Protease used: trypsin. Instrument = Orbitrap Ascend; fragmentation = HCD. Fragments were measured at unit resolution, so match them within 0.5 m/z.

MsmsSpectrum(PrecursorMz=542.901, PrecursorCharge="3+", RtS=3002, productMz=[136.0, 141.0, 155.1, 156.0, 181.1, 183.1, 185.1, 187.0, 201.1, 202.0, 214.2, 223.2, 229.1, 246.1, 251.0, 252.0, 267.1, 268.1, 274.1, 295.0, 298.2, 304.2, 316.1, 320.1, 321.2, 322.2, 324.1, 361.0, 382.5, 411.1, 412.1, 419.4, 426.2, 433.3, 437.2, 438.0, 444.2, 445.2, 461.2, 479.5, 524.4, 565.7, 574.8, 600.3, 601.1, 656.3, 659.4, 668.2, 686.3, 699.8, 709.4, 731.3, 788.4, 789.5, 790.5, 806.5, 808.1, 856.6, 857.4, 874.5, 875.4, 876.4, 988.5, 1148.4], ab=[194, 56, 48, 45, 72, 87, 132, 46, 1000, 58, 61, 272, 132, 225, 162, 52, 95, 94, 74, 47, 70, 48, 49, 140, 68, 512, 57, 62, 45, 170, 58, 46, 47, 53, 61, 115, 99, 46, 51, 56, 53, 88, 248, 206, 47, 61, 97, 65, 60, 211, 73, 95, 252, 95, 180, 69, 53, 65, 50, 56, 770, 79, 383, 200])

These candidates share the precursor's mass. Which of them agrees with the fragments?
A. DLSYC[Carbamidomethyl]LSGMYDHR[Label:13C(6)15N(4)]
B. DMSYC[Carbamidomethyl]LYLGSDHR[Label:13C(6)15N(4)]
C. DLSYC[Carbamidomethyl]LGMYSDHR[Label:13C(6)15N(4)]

A, sequence DLSYC[Carbamidomethyl]LSGMYDHR[Label:13C(6)15N(4)]. b and y ions that find a matching peak: 16 for A, 6 for B and 14 for C.

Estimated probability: 0.99
Ion assignments: 136.0 [imm. Y], 185.1 [y1], 201.1 [a2], 229.1 [b2], 298.2 [b3-H2O], 304.2 [y2-H2O], 316.1 [b3], 320.1 [b5 2+], 322.2 [y2], 411.1 [b7-H2O 2+], 437.2 [y3], 438.0 [y10 3+ or y7 2+], 461.2 [b4-H2O], 565.7 [y9-H2O 2+], 574.8 [y9 2+], 600.3 [y4], 601.1 [y4 M+1], 656.3 [y10 2+], 699.8 [y11 2+], 731.3 [y5], 788.4 [y6], 789.5 [y6 M+1], 875.4 [y7], 876.4 [y7 M+1], 988.5 [y8], 1148.4 [y9]